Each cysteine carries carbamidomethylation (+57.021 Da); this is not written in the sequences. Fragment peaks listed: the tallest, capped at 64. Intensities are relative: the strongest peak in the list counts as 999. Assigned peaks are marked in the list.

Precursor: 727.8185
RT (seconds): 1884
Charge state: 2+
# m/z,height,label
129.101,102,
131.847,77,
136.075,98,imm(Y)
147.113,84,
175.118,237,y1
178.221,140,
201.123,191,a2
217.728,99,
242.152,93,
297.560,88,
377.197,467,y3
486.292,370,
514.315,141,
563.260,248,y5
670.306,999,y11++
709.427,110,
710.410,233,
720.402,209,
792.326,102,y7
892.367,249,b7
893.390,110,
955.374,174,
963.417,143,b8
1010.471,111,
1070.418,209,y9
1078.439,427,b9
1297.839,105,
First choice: DIRDYNDADMAR
Confidence: 99%
Competing matches: nothing close
PTMs: none
Theoretical neutral mass: 1453.6256 Da
Precursor error: -2.2 ppm
Intensity explained: 60%
Backbone bonds with an ion: 7 of 11
Protein's organism: Homo sapiens
Precursor neutral mass: 1453.622 Da
Order not fixed by the main ion series: I2-R3, D4-Y5, N6-D7, M10-A11

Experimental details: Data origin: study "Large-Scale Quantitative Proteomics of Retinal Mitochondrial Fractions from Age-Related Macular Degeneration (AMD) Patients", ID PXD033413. Sample from Homo sapiens. Sample details: material: retinal pigment epithelium, organelle-enriched fraction; clinical group: early AMD (Minnesota Grading System stage 2). Enzymatic digestion was performed using trypsin. The measurements were made on Orbitrap Fusion Lumos.